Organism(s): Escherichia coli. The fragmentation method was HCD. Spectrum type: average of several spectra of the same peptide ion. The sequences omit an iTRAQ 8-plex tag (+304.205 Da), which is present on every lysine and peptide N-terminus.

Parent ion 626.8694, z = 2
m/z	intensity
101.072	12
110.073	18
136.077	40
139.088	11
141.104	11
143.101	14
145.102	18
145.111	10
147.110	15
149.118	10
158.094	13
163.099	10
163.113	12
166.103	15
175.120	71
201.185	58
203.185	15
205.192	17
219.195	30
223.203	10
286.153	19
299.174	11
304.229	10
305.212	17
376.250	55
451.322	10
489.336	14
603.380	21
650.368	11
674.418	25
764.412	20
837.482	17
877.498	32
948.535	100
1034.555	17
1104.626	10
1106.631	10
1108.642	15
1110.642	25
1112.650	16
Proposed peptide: ALNAYLQR [very high, 99%]
Formula: C49[13C]7H93N16[15N]O15
Calculated monoisotopic mass: 1251.7242 Da
Intensity explained: 44%
Backbone bonds with an ion: 6 of 7
Source protein: Threonine--tRNA ligase (thrS, P0A8M3)
Location: 228-235
Protein's organism: Escherichia coli
Fragment ions:
| m/z | ion |
|---|---|
| 175.120 | y(1) |
| 376.250 | b(1) |
| 136.077 | imm(Y) |
| 877.498 | y(7) |
| 674.418 | b(4) |
| 603.380 | b(3) |
| 764.412 | y(6) |
| 286.153 | y(2)-NH3 |
| 837.482 | b(5) |
| 305.212 | whole tag |
| 489.336 | b(2) |
| 158.094 | y(1)-NH3 |
| 101.072 | imm(Q) |
| 299.174 | internal LNA |
| 650.368 | y(5) |